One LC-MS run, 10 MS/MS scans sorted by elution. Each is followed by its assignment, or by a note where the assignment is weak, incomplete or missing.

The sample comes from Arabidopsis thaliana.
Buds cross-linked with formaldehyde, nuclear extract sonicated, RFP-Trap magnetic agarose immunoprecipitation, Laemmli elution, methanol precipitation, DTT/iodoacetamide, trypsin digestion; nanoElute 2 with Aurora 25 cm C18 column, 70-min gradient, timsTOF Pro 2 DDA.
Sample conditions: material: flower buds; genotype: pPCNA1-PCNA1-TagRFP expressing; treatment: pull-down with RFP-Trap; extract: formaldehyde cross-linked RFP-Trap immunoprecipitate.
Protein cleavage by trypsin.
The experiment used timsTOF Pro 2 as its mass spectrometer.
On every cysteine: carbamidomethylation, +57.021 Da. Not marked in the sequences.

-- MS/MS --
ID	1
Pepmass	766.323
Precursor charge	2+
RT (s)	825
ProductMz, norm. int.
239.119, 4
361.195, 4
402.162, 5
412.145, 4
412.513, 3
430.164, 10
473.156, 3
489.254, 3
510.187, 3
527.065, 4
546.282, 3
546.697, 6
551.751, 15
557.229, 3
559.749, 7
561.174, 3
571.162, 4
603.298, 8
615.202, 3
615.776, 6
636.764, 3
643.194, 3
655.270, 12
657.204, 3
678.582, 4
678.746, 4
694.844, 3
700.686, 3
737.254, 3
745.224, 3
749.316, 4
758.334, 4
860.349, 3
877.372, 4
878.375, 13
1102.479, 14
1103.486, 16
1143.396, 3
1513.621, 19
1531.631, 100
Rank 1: EN(+0.98)GQPQNCGGQWR
P(correct): 0.95
Matched peaks: y2 at 361.195, a4 at 402.162, b4-18 at 412.145, b4 at 430.164, y3 at 489.254, b5-17 at 510.187, y4 at 546.282, y9^2 at 551.751, y5 at 603.298, y10^2 at 615.776, b6 at 655.270, y7-17 at 860.349, y7 at 877.372, y9 at 1102.479, y9 13C at 1103.486, p at 1531.631

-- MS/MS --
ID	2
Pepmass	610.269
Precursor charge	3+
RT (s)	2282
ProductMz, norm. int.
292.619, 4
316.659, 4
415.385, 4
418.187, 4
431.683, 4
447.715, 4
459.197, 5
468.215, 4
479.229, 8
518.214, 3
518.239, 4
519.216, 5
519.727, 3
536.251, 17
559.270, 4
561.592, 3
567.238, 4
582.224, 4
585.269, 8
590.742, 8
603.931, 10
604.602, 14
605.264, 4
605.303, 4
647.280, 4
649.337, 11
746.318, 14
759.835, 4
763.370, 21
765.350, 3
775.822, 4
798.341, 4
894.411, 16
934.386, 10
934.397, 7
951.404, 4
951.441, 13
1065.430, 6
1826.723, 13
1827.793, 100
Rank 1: CDRNLSMGMNLGNMSK isolated at M+1
P(correct): 0.99
Matched peaks: y6-17^2 at 316.659, y8^2 at 447.715, y4 at 479.229, y5-18 at 518.239, y5-17 at 519.216, y5 at 536.251, y11^2 at 585.269, p-18^3 at 603.931, y6 at 649.337, b6 at 746.318, y7 at 763.370, y8 at 894.411, b8 at 934.386, y9-17 at 934.397, y9 at 951.441, b9 at 1065.430, p at 1827.793

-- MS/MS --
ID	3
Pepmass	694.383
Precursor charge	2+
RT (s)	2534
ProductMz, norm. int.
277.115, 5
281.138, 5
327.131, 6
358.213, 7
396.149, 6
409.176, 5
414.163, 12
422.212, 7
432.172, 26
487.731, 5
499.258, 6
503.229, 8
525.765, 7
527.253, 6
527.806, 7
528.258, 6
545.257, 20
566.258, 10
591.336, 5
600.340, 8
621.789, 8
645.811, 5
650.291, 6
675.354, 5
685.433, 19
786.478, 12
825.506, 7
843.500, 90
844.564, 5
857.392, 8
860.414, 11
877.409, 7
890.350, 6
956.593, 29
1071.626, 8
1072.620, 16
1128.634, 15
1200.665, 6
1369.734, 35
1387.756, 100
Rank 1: STAGDIGTANIVLR
P(correct): 0.99
Matched peaks: b5-18 at 414.163, b5 at 432.172, b6-18 at 527.253, y10-17^2 at 527.806, b6 at 545.257, y12-18^2 at 591.336, y12^2 at 600.340, y6 at 685.433, y7 at 786.478, y8-18 at 825.506, y8 at 843.500, y9 at 956.593, y10 at 1071.626, y11 at 1128.634, p at 1387.756

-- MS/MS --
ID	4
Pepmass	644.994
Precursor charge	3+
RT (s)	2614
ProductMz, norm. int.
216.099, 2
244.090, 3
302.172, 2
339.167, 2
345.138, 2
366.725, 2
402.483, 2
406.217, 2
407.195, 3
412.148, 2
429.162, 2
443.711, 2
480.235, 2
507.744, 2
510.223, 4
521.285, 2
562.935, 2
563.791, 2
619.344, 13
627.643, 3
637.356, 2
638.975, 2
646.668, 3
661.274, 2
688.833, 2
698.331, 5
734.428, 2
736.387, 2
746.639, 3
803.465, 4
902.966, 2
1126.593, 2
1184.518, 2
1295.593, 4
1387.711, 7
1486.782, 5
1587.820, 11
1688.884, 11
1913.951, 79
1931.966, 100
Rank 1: QN(+0.98)TTVDKPEDAIVIEMK isolated at M+1
P(correct): 0.85
Other candidates: Q(+0.98)NTTVDKPEDAIVIEMK isolated at M+1 - 0.05
Matched peaks for the first candidate: a2 at 216.099, b2 at 244.090, internal TTV at 302.172, b3 at 345.138, y6^2 at 366.725, y3 at 407.195, b4-17 at 429.162, b9^2 at 507.744, y10-18^2 at 563.791, y5 at 619.344, p-17^3 at 638.975, b13-17^2 at 698.331, y7 at 803.465, y10-18 at 1126.593, b12-18 at 1295.593, y12 at 1387.711, y13 at 1486.782, y14 at 1587.820, y15 at 1688.884, p at 1931.966

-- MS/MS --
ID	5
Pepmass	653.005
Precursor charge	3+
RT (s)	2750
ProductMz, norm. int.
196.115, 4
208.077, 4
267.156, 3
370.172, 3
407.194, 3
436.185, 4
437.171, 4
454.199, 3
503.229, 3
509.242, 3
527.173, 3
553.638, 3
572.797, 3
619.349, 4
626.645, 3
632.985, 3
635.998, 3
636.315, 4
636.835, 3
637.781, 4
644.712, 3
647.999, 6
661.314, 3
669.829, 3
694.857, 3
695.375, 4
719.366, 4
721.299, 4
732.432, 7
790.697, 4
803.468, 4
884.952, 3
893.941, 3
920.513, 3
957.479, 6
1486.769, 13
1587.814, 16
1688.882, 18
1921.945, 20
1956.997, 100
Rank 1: (+26.02)-QNTTVDKPEDAIVIEMK
P(correct): 0.85
Matched peaks: b3 at 370.172, y3 at 407.194, b4-17 at 454.199, y10^2 at 572.797, y5 at 619.349, y11^2 at 636.835, b12-17^2 at 661.314, b12^2 at 669.829, b13^2 at 719.366, y6 at 732.432, y7 at 803.468, y13 at 1486.769, y14 at 1587.814, y15 at 1688.882, p at 1956.997

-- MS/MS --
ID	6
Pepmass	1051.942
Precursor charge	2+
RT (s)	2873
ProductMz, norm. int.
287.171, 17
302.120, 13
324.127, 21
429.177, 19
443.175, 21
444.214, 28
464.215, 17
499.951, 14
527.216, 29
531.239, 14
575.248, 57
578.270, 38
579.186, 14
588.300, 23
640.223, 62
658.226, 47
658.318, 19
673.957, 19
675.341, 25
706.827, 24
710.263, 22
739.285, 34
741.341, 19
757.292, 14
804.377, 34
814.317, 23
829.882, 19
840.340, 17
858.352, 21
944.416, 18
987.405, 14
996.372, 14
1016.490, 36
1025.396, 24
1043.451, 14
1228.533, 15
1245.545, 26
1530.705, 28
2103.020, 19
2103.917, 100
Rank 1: (+26.02)-ADDGGDTVTFM(+15.99)FESPTQDK
P(correct): 0.35
Matched peaks: y5 at 588.300, b7-18 at 640.223, b7 at 658.226, y6 at 675.341, b8-18 at 739.285, b8 at 757.292, y7 at 804.377, b9-18 at 840.340, b9 at 858.352, b10-18 at 987.405, p-17^2 at 1043.451, y10-17 at 1228.533, y10 at 1245.545

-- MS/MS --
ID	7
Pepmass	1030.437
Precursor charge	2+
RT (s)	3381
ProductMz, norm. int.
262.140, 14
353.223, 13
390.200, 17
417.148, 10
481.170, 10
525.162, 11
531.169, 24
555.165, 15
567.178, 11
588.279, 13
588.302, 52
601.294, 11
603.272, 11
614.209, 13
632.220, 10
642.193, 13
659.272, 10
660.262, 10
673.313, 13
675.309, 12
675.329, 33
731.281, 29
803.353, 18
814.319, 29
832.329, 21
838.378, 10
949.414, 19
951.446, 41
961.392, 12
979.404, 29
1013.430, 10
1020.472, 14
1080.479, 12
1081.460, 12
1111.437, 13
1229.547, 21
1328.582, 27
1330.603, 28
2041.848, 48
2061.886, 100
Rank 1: unassigned

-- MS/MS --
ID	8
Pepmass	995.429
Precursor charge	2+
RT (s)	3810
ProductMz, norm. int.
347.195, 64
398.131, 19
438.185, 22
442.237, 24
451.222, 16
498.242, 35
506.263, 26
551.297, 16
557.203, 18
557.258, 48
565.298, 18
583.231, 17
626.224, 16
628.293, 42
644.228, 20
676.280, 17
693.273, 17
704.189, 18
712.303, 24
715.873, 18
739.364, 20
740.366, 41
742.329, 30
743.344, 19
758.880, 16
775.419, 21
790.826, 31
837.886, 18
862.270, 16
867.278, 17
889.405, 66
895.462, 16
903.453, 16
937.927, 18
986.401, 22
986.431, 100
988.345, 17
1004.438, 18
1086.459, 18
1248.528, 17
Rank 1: DLVNDANFDCSSTGFSLQ
P(correct): 0.90
Matched peaks: y3 at 347.195, b4 at 442.237, b5 at 557.258, b6 at 628.293, y7 at 739.364, b7 at 742.329, b8 at 889.405, y9 at 986.431, b9 at 1004.438, y11 at 1248.528

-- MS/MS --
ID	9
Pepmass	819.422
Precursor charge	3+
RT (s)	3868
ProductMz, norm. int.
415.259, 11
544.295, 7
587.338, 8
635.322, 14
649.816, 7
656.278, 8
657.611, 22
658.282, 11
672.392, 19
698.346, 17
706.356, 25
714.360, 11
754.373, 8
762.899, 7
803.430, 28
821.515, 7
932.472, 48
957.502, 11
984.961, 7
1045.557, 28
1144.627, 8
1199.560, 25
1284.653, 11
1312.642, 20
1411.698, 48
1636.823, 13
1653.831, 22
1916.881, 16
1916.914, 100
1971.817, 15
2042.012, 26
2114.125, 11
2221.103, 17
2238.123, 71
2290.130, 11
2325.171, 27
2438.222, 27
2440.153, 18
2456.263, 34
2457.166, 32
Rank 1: QNTTVDKPEDAIVIEMKEPVSL
P(correct): 0.90
Matched peaks: y4 at 415.259, y5 at 544.295, y6 at 672.392, b13^2 at 706.356, b14-17^2 at 754.373, b14^2 at 762.899, y7 at 803.430, y8 at 932.472, y9 at 1045.557, y10 at 1144.627, b11 at 1199.560, b12 at 1312.642, b13 at 1411.698, b15-17 at 1636.823, b15 at 1653.831, b18 at 2042.012, b20-17 at 2221.103, b20 at 2238.123, b21 at 2325.171, p at 2456.263

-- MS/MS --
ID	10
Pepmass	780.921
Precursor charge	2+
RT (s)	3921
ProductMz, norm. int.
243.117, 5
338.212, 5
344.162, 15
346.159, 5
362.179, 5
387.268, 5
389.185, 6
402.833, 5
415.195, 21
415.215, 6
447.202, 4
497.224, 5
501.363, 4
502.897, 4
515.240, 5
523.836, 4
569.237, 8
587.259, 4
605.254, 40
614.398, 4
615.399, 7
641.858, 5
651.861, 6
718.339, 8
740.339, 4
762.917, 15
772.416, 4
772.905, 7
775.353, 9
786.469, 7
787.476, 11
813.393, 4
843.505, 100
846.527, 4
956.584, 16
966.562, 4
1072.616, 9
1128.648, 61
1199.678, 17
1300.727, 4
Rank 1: (+26.02)-FSTAGDIGTANIVLR
P(correct): 0.85
Matched peaks: b2-18 at 243.117, b3-18 at 344.162, y3 at 387.268, b4-18 at 415.195, b6 at 605.254, y5 at 614.398, y13-18^2 at 641.858, b7 at 718.339, p-17^2 at 772.416, b8 at 775.353, y7 at 786.469, y8 at 843.505, y9 at 956.584, y11 at 1128.648, y12 at 1199.678, y13 at 1300.727